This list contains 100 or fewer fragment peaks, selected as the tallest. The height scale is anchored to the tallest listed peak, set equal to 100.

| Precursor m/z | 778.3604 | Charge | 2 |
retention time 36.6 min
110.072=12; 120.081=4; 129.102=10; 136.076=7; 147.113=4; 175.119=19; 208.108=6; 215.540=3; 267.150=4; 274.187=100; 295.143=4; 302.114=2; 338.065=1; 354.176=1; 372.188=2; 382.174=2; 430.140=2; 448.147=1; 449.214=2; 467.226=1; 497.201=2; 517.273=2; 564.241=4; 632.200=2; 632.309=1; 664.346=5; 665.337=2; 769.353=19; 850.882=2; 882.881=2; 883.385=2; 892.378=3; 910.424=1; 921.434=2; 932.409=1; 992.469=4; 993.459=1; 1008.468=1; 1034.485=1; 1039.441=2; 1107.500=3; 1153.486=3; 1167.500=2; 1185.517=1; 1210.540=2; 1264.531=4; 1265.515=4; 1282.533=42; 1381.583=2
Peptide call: EYRDAQEFGADVR [99%]
Modified residues: none
Mass error: -0.0 ppm
Backbone bonds with an ion: 10 of 12
Protein: Bromodomain-containing protein 4 (Brd4, Q9ESU6)
Order not shown by the fragments: E1-Y2, G9-A10
Assignments: {"120.08": "imm. F", "136.08": "imm. Y", "175.12": "y(1)+", "274.19": "y(2)+", "372.19": "y(3)-NH3+", "382.17": "b(6)++", "449.21": "b(3)+", "517.27": "y(5)+", "564.24": "b(4)+", "632.31": "y(11)++", "664.35": "y(6)+", "769.35": "p-H2O++", "892.38": "b(7)+", "921.43": "y(8)+", "992.47": "y(9)+", "1039.44": "b(8)+", "1107.50": "y(10)+", "1167.50": "b(10)+", "1264.53": "b(11)-H2O+", "1265.52": "b(11)-NH3+", "1282.53": "b(11)+", "1381.58": "b(12)+"}

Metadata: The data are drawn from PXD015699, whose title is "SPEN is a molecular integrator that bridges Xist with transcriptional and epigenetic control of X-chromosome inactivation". Source species: Mus musculus. Sample conditions: material: nuclear extract; extract: GFP-trap immunoprecipitate. Protein digestion was performed with trypsin. Mass spectrometer: Q Exactive HF-X. Fragmentation method: HCD.